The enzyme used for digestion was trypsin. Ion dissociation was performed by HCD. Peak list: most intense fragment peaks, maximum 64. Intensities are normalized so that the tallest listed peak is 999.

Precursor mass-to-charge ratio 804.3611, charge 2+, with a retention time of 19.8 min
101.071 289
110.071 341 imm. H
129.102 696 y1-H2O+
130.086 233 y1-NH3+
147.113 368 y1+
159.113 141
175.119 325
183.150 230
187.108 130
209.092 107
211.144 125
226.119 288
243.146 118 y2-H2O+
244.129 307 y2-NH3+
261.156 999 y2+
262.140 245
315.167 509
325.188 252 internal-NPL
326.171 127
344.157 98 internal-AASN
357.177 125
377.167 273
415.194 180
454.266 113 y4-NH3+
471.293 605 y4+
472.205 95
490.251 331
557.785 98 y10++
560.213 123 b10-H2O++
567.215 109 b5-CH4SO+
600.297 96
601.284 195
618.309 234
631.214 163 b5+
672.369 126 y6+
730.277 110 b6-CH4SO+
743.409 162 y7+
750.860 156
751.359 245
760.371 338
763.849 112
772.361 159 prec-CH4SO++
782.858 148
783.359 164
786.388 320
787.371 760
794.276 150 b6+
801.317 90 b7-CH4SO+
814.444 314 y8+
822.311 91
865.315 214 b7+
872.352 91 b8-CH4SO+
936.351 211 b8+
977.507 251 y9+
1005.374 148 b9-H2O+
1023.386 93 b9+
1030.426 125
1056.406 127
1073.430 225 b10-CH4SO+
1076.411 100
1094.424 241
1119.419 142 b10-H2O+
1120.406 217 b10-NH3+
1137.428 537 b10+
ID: (carb)-STM(ox)DHYAASNPLNK
Confidence: 0.75
Could also be: anything else (0.25)